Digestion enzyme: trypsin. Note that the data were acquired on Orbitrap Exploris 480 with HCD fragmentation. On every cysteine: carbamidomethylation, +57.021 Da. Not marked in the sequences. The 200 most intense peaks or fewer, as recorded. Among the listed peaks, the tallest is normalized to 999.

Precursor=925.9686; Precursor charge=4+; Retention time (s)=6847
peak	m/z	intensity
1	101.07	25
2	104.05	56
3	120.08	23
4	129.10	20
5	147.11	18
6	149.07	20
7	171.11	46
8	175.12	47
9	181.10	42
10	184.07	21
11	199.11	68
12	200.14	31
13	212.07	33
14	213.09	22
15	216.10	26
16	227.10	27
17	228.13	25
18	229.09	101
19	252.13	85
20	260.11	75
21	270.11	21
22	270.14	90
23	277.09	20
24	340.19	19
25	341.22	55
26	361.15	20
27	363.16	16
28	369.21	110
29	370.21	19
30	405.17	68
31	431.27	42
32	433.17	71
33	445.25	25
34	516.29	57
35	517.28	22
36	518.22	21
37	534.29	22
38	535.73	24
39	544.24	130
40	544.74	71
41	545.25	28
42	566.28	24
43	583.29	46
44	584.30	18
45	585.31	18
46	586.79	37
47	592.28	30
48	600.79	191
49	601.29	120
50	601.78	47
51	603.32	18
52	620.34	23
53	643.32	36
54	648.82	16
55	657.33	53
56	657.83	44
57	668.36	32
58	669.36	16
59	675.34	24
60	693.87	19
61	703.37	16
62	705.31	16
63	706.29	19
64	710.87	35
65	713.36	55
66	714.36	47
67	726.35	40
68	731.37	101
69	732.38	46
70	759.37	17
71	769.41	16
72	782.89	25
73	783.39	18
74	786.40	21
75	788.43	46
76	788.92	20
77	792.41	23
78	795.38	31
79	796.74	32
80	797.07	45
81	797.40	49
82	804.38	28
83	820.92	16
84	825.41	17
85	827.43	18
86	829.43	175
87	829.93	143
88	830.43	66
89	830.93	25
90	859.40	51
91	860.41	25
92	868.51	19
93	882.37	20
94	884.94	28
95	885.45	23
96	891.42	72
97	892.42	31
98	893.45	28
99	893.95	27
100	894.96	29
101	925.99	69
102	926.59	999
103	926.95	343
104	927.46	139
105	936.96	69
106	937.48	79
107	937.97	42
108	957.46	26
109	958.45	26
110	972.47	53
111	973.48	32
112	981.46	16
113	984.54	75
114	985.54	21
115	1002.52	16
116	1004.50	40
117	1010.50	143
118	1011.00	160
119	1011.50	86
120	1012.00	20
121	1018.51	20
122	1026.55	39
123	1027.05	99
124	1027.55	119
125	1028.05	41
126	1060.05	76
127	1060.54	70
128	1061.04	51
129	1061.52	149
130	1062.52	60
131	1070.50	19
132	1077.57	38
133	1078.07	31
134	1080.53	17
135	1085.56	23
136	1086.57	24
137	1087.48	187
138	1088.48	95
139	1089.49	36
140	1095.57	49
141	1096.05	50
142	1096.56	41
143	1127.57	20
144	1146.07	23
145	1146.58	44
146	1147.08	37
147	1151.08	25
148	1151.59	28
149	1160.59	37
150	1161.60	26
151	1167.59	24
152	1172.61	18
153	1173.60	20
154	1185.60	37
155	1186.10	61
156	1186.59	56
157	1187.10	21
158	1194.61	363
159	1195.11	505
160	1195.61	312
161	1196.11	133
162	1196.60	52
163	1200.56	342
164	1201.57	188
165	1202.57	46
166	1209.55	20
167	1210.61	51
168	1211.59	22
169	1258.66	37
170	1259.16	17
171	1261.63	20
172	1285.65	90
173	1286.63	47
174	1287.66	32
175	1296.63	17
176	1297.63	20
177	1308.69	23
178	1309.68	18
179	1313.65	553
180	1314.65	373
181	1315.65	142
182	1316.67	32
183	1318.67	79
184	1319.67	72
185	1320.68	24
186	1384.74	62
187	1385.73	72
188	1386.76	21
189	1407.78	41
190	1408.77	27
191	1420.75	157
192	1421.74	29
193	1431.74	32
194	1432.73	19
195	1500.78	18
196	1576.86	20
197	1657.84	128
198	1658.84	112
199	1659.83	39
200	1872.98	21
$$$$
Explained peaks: 175.12 y1; 431.27 y4; 675.34 y6; 804.38 y7; 891.42 y8; 1004.50 y9; 1061.52 y10; 1160.59 y11; 1261.63 y12; 1318.67 y13; 1431.74 y14; 1657.84 y16; 829.43 y16 2+; 893.45 y17 2+; 936.96 y18 2+; 1010.50 y19 2+; 1060.05 y20 2+; 1095.57 y21 2+; 1146.07 y22 2+; 1194.61 y23 2+; 796.74 y23 3+; 229.09 b2; 583.29 b5; 795.38 b7; 958.45 b8; 1087.48 b9; 544.24 b9 2+; 1200.56 b10; 600.79 b10 2+; 1313.65 b11; 657.33 b11 2+; 820.92 y16-NH3 2+; 884.94 y17-NH3 2+; 1086.57 y21-H2O 2+; 1185.60 y23-H2O 2+; 1186.10 y23-NH3 2+; 212.07 b2-NH3; 566.28 b5-NH3; 535.73 b9-NH3 2+; 592.28 b10-NH3 2+; 1296.63 b11-NH3; 648.82 b11-NH3 2+; 782.89 b14-H2O 2+; 1285.65 a11; 171.11 internal AV; 181.10 internal PT-H2O; 199.11 internal PT; 213.09 internal PD; 216.10 internal SQ; 227.10 internal PE; 252.13 internal PTA-H2O; 270.14 internal PTA; 340.19 internal PEI; 369.21 internal PTAV; 516.29 internal PTAVF; 101.07 immonium Q; 120.08 immonium F; 370.21 internal PTAV 13C; 517.28 internal PTAVF 13C; 544.74 b9 2+ 13C; 545.25 b9 2+ 13C2; 584.30 b5 13C; 601.29 b10 2+ 13C; 657.83 b11 2+ 13C; 783.39 b14-H2O 2+ 13C; 797.07 y23 3+ 13C; 797.40 y23 3+ 13C2; 829.93 y16 2+ 13C; 830.43 y16 2+ 13C2; 830.93 y16 2+ 13C3; 885.45 y17-NH3 2+ 13C; 892.42 y8 13C; 893.95 y17 2+ 13C; 1011.00 y19 2+ 13C; 1011.50 y19 2+ 13C2; 1012.00 y19 2+ 13C3; 1060.54 y20 2+ 13C; 1061.04 y20 2+ 13C2; 1062.52 y10 13C; 1088.48 b9 13C; 1089.49 b9 13C2; 1146.58 y22 2+ 13C; 1147.08 y22 2+ 13C2; 1161.60 y11 13C; 1195.11 y23 2+ 13C; 1195.61 y23 2+ 13C2; 1196.11 y23 2+ 13C3; 1201.57 b10 13C; 1202.57 b10 13C2; 1297.63 b11-NH3 13C; 1314.65 b11 13C; 1315.65 b11 13C2; 1316.67 b11 13C3; 1319.67 y13 13C; 1320.68 y13 13C2; 1432.73 y14 13C; 1658.84 y16 13C; 1659.83 y16 13C2
Leading candidate: NNPTRPDYELIPTAVFSQPEIGTVGLSEEDAGKR, near certain
Error: +2.0 ppm | Observed mass: 3699.845 Da | Stretches of unproven order: P3-R5, P6-D7, P19-E20, E29-D30, A31-K33